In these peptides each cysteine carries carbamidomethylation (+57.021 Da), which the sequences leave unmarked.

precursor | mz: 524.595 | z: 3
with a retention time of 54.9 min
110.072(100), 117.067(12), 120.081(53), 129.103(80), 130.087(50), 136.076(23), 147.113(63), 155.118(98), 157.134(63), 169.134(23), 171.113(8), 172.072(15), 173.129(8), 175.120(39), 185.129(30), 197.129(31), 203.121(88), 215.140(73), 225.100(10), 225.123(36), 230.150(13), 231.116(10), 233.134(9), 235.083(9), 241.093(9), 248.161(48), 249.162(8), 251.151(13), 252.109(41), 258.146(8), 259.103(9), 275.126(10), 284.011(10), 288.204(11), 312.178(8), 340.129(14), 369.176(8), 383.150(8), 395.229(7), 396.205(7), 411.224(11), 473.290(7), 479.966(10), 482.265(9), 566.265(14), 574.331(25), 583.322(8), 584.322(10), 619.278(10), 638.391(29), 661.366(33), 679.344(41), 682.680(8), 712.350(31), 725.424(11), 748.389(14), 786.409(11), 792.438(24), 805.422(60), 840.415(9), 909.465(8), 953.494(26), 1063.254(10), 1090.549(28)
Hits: {"VMNHHLQETSFTK": "confident"}
Mods: none
Formula: C68H106N20O21S
Intensity explained: 39%
Precursor neutral mass: 1570.763 Da
Stretches of unproven order: V1-M2, N3-H4, E8-T9
Annotated peaks: 110.072 [immonium H] | 120.081 [immonium F] | 129.103 [y1-H2O] | 130.087 [y1-NH3] | 147.113 [y1] | 203.121 [a2] | 230.150 [y2-H2O] | 231.116 [b2] | 248.161 [y2] | 383.150 [internal MNH] | 395.229 [y3] | 482.265 [y4] | 619.278 [b5] | 712.350 [y6] | 840.415 [y7] | 953.494 [y8] | 1090.549 [y9]

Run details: Biological source: Homo sapiens. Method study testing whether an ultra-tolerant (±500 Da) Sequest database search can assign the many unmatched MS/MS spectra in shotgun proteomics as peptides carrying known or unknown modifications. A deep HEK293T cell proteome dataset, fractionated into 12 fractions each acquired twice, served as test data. Experimental condition: strain: HEK293T; material: cells; method: Q Exactive, data-dependent MS/MS. The experiment used HCD for fragmentation.